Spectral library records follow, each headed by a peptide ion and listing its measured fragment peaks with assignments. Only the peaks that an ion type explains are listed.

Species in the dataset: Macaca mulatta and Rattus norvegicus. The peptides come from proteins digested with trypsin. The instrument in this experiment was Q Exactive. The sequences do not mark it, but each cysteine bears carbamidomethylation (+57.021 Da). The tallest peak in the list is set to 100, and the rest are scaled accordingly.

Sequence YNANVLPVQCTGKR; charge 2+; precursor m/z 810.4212
136.075 (14) Imm-Y, 158.093 (1) y1-NH3, 175.119 (8) y1, 186.087 (7) internal NA, 186.123 (2) internal GK, 213.158 (1) internal VL, 214.119 (2) internal NV, 250.118 (1) a2
261.086 (4) b2-NH3, 278.113 (21) b2, 285.154 (9) internal ANV, 300.129 (2) internal NAN, 327.202 (2) internal NVL, 349.149 (8) b3, 399.197 (6) internal NANV, 446.165 (6) b4-NH3
463.192 (9) b4, 473.252 (5) y8 2+, 534.269 (4) a5, 545.233 (8) b5-NH3, 562.260 (13) b5, 621.314 (5) y5, 658.321 (5) b6-NH3, 675.343 (5) b6
731.368 (1) y6-H2O, 749.373 (5) y6, 848.436 (2) y7, 927.488 (1) y8-H2O, 928.464 (4) y8-NH3, 945.491 (100) y8, 1041.548 (2) y9-NH3, 1058.574 (45) y9
1157.637 (10) y10, 1271.689 (6) y11
Reliability: 99%

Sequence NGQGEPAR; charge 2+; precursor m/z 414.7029
70.066 (30) Imm-P, 84.045 (27) Imm-E-H2O, 87.056 (17) a1, 101.071 (28) Imm-Q, 102.055 (11) Imm-E, 112.087 (13) Imm-R-NH3, 144.077 (11) a2, 158.092 (3) y1-NH3
172.071 (26) b2, 175.119 (44) y1, 246.155 (4) y2, 283.104 (20) b3-NH3, 300.130 (4) b3, 320.163 (13) y6-H2O 2+, 326.181 (12) y3-NH3, 343.208 (86) y3
472.251 (10) y4, 529.271 (100) y5, 657.327 (12) y6, 714.351 (3) y7
Reliability: 99%

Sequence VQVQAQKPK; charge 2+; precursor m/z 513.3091
72.081 (89) Imm-V, 84.045 (29) Imm-Q-NH3, 84.081 (51) Imm-K-NH3, 101.071 (19) Imm-Q, 129.102 (89) y1-H2O, 130.086 (30) y1-NH3, 147.113 (16) y1, 200.139 (12) a2
211.107 (35) b2-NH3, 226.154 (19) y2-H2O, 228.134 (100) b2, 244.165 (28) y2, 299.170 (9) internal VQA, 327.203 (11) b3, 328.195 (6) internal AQK, 372.260 (8) y3
427.228 (7) internal QVQA, 455.263 (20) b4, 463.778 (6) y8 2+, 500.317 (8) y4, 571.355 (21) y5, 682.387 (12) y6-NH3, 699.415 (30) y6, 798.481 (53) y7
Reliability: 99%

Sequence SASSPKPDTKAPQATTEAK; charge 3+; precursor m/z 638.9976
147.113 (35) y1, 159.076 (38) b2, 200.139 (11) y2-H2O, 218.149 (45) y2, 228.098 (11) b3-H2O, 246.109 (8) b3, 254.113 (38) internal SSP-H2O, 272.124 (47) internal SSP
297.156 (14) internal APQ, 315.130 (14) b4-H2O, 423.221 (46) y8 2+, 438.236 (5) internal PKPD, 442.231 (11) internal KPDT, 458.743 (9) y9 2+, 513.268 (9) internal PDTKA, 526.771 (17) b11-H2O 2+
531.277 (19) y5-H2O, 535.778 (10) b11 2+, 539.285 (5) internal PKPDT, 549.287 (10) y5, 620.323 (36) y6, 628.293 (9) internal PQATTE, 667.376 (14) internal PKPDTK, 679.350 (14) y13 2+
731.359 (6) y7-NH3, 748.381 (15) y7, 770.362 (26) b8, 845.434 (100) y8, 871.419 (10) b9, 878.956 (5) y17 2+, 916.470 (28) y9, 999.502 (14) b10
1052.535 (10) b11-H2O, 1070.546 (18) b11, 1357.687 (12) y13
Reliability: 99%

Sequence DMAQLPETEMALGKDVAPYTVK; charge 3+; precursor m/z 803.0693
219.079 (85) a2, 246.180 (9) y2, 247.073 (94) b2, 286.138 (7) internal DVA, 310.138 (7) internal PET-H2O, 313.184 (7) internal AQL, 318.110 (45) b3, 328.149 (15) internal PET
331.141 (9) internal MAQ, 340.185 (6) internal LPE, 347.228 (15) y3, 446.168 (36) b4, 457.190 (20) internal PETE, 531.261 (7) a5, 559.252 (16) b5, 607.343 (59) y5
659.266 (20) internal PETEMA, 678.382 (19) y6, 777.449 (12) y7, 811.925 (13) y15 2+, 876.438 (9) y16 2+, 892.473 (23) y8, 924.970 (100) y17 2+, 981.513 (27) y18 2+
1020.567 (12) y9, 1045.539 (6) y19 2+, 1077.590 (55) y10, 1190.673 (28) y11, 1261.710 (23) y12, 1392.754 (14) y13, 1521.792 (7) y14, 1848.927 (7) y17
Reliability: 99%